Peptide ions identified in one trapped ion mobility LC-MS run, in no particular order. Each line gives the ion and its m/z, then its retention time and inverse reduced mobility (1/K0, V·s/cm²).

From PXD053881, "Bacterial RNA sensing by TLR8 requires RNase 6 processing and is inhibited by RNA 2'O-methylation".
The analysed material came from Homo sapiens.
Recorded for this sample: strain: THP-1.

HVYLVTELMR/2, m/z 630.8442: 56.5 min, 1/K0 0.940
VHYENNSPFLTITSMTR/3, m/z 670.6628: 67.3 min, 1/K0 0.866
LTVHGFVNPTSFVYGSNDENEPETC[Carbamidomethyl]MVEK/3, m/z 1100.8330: 74.6 min, 1/K0 1.041
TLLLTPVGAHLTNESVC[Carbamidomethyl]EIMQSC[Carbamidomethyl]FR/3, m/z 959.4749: 85.8 min, 1/K0 1.002
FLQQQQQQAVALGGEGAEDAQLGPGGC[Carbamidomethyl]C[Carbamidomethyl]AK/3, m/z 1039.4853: 60.8 min, 1/K0 1.211
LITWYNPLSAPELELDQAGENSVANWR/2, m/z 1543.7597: 90.7 min, 1/K0 1.448
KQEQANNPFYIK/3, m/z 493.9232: 27.0 min, 1/K0 0.808
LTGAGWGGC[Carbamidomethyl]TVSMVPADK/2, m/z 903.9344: 59.3 min, 1/K0 1.104
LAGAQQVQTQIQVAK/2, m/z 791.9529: 37.9 min, 1/K0 1.040
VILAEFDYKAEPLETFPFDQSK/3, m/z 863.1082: 84.6 min, 1/K0 0.961
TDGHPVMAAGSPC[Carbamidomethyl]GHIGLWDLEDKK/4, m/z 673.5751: 56.3 min, 1/K0 0.938
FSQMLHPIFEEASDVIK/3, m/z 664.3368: 78.5 min, 1/K0 0.878
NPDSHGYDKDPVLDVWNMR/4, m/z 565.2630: 65.8 min, 1/K0 0.844
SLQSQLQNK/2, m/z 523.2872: 14.4 min, 1/K0 0.843
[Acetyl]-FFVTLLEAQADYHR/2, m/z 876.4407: 93.2 min, 1/K0 1.153
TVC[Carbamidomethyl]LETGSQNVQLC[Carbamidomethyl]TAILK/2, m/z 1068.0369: 70.3 min, 1/K0 1.212
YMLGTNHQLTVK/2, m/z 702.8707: 31.3 min, 1/K0 1.007
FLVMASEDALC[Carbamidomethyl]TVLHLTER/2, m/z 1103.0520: 89.5 min, 1/K0 1.366
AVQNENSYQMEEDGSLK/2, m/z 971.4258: 30.4 min, 1/K0 1.105
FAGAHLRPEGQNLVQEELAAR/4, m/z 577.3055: 52.3 min, 1/K0 0.876
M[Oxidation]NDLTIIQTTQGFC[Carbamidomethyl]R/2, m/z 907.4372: 65.1 min, 1/K0 1.091
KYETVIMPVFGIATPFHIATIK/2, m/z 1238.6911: 85.9 min, 1/K0 1.338
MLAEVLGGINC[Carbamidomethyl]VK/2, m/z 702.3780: 68.5 min, 1/K0 0.976
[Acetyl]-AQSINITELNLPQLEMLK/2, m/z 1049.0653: 93.4 min, 1/K0 1.249
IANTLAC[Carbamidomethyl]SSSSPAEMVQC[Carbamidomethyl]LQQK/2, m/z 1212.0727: 68.2 min, 1/K0 1.286
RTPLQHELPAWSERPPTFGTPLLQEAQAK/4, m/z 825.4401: 71.3 min, 1/K0 0.902
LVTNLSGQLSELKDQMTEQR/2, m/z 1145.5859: 72.7 min, 1/K0 1.262
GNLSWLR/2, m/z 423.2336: 43.5 min, 1/K0 0.768
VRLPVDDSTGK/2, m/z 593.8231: 19.5 min, 1/K0 0.882
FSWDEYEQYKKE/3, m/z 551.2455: 50.2 min, 1/K0 0.808
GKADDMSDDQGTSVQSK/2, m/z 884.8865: 7.3 min, 1/K0 1.051
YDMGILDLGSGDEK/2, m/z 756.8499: 72.4 min, 1/K0 1.005
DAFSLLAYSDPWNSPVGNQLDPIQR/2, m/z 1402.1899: 91.8 min, 1/K0 1.372
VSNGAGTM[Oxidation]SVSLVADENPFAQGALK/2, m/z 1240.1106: 74.0 min, 1/K0 1.302
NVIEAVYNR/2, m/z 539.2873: 36.5 min, 1/K0 0.861
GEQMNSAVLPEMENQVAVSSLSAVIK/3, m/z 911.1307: 86.2 min, 1/K0 1.127
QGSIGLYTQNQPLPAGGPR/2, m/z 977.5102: 52.7 min, 1/K0 1.136
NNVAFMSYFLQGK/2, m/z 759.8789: 82.6 min, 1/K0 1.039
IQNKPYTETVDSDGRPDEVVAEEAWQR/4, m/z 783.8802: 52.9 min, 1/K0 0.992
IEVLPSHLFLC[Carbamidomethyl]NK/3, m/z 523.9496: 68.3 min, 1/K0 0.777
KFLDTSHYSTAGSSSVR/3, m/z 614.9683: 24.1 min, 1/K0 0.843
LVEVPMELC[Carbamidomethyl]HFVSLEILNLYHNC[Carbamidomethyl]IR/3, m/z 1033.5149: 94.3 min, 1/K0 1.219
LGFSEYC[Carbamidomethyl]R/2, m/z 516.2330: 33.0 min, 1/K0 0.838
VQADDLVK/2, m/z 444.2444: 19.1 min, 1/K0 0.815
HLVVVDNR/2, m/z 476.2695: 10.2 min, 1/K0 0.826
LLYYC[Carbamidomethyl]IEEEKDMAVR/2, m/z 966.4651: 59.8 min, 1/K0 1.167
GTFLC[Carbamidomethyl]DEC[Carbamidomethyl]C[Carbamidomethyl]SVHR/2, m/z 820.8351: 27.4 min, 1/K0 1.033
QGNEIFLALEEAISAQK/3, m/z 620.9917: 91.4 min, 1/K0 0.890
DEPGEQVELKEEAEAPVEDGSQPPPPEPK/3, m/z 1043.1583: 50.4 min, 1/K0 0.997
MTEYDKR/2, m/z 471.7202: 3.1 min, 1/K0 0.792
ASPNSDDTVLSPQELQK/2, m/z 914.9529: 43.3 min, 1/K0 1.069
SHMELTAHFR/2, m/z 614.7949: 19.1 min, 1/K0 0.911
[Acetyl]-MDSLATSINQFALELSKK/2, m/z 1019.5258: 94.0 min, 1/K0 1.298
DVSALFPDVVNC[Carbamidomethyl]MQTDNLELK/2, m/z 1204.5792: 89.1 min, 1/K0 1.269
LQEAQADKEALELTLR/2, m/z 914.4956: 53.8 min, 1/K0 1.204
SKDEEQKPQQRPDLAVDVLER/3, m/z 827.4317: 37.6 min, 1/K0 0.932
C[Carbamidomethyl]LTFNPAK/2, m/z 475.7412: 26.3 min, 1/K0 0.799
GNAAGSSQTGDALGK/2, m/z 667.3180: 8.1 min, 1/K0 0.939
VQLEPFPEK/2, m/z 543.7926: 43.7 min, 1/K0 0.877
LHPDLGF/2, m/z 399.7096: 48.9 min, 1/K0 0.738
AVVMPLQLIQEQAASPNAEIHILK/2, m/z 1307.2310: 85.8 min, 1/K0 1.446